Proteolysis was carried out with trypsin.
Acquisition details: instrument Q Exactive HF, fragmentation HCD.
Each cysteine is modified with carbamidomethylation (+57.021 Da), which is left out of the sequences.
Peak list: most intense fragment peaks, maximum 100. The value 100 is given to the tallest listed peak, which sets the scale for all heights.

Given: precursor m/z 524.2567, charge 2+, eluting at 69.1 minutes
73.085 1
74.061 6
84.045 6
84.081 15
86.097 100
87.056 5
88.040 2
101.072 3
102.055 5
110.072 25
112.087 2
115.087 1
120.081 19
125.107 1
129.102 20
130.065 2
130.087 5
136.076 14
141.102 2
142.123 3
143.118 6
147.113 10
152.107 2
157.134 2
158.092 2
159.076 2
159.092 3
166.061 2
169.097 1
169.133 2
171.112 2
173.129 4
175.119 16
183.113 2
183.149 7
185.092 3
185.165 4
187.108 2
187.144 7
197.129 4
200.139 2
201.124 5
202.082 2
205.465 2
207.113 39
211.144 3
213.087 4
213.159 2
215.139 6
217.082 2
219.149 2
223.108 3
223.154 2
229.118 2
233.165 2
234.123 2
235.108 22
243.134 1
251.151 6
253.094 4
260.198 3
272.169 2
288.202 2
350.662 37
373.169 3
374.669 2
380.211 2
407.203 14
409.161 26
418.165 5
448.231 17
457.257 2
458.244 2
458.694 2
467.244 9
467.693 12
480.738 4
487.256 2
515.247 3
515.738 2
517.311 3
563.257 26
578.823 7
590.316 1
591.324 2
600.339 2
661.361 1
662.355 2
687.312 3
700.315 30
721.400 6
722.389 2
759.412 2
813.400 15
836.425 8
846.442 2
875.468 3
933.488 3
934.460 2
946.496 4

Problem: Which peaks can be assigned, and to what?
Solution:
| m/z | ion |
|---|---|
| 175.119 | y1 |
| 448.231 | y3 |
| 563.257 | y4 |
| 700.315 | y5 |
| 350.662 | y5^2 |
| 813.400 | y6 |
| 407.203 | y6^2 |
| 480.738 | y7^2 |
| 235.108 | b2 |
| 687.312 | b6 |
| 158.092 | y1-NH3 |
| 467.244 | b4-H2O |
| 234.123 | b4-H2O^2 |
| 207.113 | a2 |
| 515.247 | precursor-H2O^2 |
| 515.738 | precursor-NH3^2 |
| 223.154 | internal LH-CO |
| 251.151 | internal LH |
| 253.094 | internal HD |
| 86.097 | imm. L/I |
| 88.040 | imm. D |
| 110.072 | imm. H |
| 112.087 | imm. R-NH3 |
| 120.081 | imm. F |
| 159.092 | imm. W |

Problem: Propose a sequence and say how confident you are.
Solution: SFLHDSWR
Match confidence: 0.99

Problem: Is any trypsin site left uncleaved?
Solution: It has none.